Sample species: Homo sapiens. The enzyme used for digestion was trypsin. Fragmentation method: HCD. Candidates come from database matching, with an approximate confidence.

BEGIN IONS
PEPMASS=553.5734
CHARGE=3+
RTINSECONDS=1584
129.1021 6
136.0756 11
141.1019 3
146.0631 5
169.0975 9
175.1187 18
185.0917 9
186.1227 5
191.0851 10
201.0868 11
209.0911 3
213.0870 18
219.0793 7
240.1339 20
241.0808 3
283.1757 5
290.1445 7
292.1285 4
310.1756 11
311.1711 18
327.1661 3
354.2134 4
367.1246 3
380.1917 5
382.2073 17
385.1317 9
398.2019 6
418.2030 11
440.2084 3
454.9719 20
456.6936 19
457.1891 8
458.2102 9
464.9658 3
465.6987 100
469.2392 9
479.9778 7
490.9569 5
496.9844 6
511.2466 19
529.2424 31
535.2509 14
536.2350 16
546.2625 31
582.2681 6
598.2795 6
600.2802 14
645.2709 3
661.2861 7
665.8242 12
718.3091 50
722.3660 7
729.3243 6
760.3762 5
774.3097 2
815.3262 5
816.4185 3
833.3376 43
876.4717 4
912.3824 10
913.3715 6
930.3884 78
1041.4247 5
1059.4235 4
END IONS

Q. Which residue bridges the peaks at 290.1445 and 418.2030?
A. Peak-to-peak difference 128.0585; matches glutamine (Q), residue mass 128.0586.

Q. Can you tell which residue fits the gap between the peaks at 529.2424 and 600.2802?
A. Subtraction gives 71.0378, which matches the residue mass of alanine (A) (71.0371).

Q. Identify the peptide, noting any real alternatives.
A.
1. MSPAAAAEPDGDQQDR: high

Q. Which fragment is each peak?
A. 141.1019 PA-CO internal, 169.0975 PA internal, 175.1187 y_1, 185.0917 SP internal, 191.0851 a_2, 201.0868 AE internal, 213.0870 PD internal, 219.0793 b_2, 240.1339 PAA internal, 290.1445 y_2, 311.1711 PAAA internal, 327.1661 SPAA internal, 382.2073 PAAAA internal, 385.1317 PDGD internal, 418.2030 y_3, 456.6936 y_8-H2O^2+, 457.1891 y_8-NH3^2+, 458.2102 b_5, 465.6987 y_8^2+, 511.2466 PAAAAE internal, 529.2424 b_6, 546.2625 y_4, 582.2681 b_7-H2O, 600.2802 b_7, 661.2861 y_5, 718.3091 y_6, 729.3243 b_8, 815.3262 y_7-H2O, 833.3376 y_7, 912.3824 y_8-H2O, 930.3884 y_8, 1041.4247 y_9-H2O, 1059.4235 y_9

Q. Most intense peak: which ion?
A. The peak at m/z 465.6987 belongs to y_8^2+, i.e. the last 8 residues (PDGDQQDR), charge 2+.